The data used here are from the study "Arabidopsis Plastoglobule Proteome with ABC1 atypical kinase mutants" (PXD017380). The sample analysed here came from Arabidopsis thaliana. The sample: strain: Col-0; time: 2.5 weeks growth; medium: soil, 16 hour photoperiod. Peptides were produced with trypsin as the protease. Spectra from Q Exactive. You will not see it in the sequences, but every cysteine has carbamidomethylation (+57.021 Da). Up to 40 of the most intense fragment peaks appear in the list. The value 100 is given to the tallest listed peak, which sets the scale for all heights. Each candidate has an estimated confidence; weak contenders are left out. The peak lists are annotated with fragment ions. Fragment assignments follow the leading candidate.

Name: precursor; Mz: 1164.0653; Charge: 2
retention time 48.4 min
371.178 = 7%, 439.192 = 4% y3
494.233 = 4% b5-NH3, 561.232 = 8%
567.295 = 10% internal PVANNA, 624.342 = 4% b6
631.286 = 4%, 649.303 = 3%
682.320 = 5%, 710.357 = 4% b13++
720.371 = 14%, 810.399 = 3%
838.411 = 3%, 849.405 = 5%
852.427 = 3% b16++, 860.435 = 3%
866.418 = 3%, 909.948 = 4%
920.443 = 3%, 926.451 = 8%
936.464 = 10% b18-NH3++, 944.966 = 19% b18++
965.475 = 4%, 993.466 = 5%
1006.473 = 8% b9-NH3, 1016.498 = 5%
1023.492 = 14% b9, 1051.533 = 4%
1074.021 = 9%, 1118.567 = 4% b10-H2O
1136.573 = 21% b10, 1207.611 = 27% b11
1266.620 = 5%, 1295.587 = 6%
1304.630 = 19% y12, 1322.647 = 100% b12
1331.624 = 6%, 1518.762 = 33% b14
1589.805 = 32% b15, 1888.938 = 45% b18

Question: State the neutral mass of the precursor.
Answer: Multiplying (m/z − 1.00728) by 2 gives a neutral mass of 2326.116 Da.

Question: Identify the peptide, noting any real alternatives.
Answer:
- GPIENLFDHIADPVANNAWAY (prob. 99%)

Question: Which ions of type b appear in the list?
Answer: b6, b9, b10, b11, b12, b13, b14, b15, b16 and b18.

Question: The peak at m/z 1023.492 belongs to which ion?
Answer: The peak at m/z 1023.492 is the ion b9, which here means the first 9 residues (GPIENLFDH), charge 1+.

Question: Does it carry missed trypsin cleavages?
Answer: It has none.

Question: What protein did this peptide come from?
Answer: Chlorophyll a-b binding protein 2.4, chloroplastic (LHCB2.4, Q9XF87), residues 238 to 258 (shared; other genes: 2).